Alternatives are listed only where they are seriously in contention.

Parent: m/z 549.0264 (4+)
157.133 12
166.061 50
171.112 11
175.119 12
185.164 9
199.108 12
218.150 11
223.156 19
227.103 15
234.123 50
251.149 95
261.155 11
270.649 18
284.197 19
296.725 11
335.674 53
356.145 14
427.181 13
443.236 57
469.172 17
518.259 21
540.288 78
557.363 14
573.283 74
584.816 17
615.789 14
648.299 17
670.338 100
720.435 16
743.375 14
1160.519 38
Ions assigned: y2 = 218.150, a2 = 223.156, b2 = 251.149, y6²⁺ = 335.674, PEE internal = 356.145, PEEA internal = 427.181, y5 = 573.283, y6 = 670.338
Rank 1: IHPGDAADKNLYDLPPEEAK (weak, 60%); alternatively other (weak, 40%)
Precursor neutral mass: 2192.076 Da

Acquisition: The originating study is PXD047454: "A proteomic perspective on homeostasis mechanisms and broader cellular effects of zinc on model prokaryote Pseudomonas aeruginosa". Organism: Pseudomonas aeruginosa PAO1. Conditions of this sample: material: cells; medium: M9 minimal medium; time: 16 h (mid-log phase). Protein digestion was performed with trypsin. MS instrument: Q Exactive.